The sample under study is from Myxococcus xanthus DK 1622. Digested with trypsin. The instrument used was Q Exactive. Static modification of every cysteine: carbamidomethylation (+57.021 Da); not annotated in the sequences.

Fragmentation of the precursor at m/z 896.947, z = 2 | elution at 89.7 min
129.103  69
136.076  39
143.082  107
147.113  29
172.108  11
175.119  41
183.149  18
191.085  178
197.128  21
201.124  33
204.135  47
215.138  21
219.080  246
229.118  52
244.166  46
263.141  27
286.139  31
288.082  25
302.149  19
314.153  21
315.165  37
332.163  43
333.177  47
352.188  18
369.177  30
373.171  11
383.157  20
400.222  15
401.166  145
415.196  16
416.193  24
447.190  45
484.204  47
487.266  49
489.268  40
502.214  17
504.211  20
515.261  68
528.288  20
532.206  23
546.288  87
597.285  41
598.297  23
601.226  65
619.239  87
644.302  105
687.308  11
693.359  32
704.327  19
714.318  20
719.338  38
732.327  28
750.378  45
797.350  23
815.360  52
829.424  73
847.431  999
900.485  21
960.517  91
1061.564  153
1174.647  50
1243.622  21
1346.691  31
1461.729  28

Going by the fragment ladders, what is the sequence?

The precursor at m/z 896.947, charge 2+, has a neutral mass of 1791.879 Da.

y ladder, read from the C-terminal end, beginning with water plus a proton (19.018):
y1 147.113: +128.095 = K
y2 204.135: +57.022 = G
y3 333.177: +129.042 = E
y(n) 489.268: +156.091 = a gap consistent with R, or G + V
y(n) 546.288: +57.020 = G
y(n) 693.359: +147.071 = F
y(n) 750.378: +57.019 = G
y(n) 847.431: +97.053 = P
y(n) 960.517: +113.086 = L/I
y(n) 1061.564: +101.047 = T
y(n) 1174.647: +113.083 = L/I
y(n) 1346.691: +172.044 = a gap consistent with D + G
y(n) 1461.729: +115.038 = D
Subtract the last y ion from the whole peptide (MH+): 331.16 = a gap that this step does not resolve

With a proton (1.007) as the starting point, the b ladder from the N-terminus reads:
b2 219.080: +218.073 = a gap consistent with A + M(+15.99), or M + S
b3 332.163: +113.083 = L/I
b4 447.190: +115.027 = D
b5 504.211: +57.021 = G
b6 619.239: +115.028 = D
b7 732.327: +113.088 = L/I

So far the sequence reads [218.073 Da]LDGDLTLPGFG[156.091 Da]EGK, with masses in place of the unread parts. L = Leu or Ile.

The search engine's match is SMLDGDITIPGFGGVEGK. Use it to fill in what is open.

Gap 218.073 -> SM (218.073)
Gap 156.091 -> GV (156.090)
The peptide's calculated mass is 1791.871 Da.

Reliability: 99%
Peak labels: 129.103 -> y1-H2O+; 147.113 -> y1+; 191.085 -> a2+; 197.128 -> internal IT-H2O; 201.124 -> internal LD-CO; 204.135 -> y2+; 215.138 -> internal IT; 219.080 -> b2+; 229.118 -> internal LD; 286.139 -> internal LDG; 288.082 -> internal DGD; 302.149 -> internal PGF; 314.153 -> b3-H2O+; 315.165 -> y3-H2O+; 332.163 -> b3+; 333.177 -> y3+; 401.166 -> internal LDGD; 416.193 -> internal PGFGG; 447.190 -> b4+; 489.268 -> y5+; 504.211 -> b5+; 515.261 -> internal PGFGGV; 546.288 -> y6+; 601.226 -> b6-H2O+; 619.239 -> b6+; 693.359 -> y7+; 704.327 -> a7+; 714.318 -> b7-H2O+; 732.327 -> b7+; 750.378 -> y8+; 815.360 -> b8-H2O+; 829.424 -> y9-H2O+; 847.431 -> y9+; 960.517 -> y10+; 1061.564 -> y11+; 1174.647 -> y12+; 1346.691 -> y14+; 1461.729 -> y15+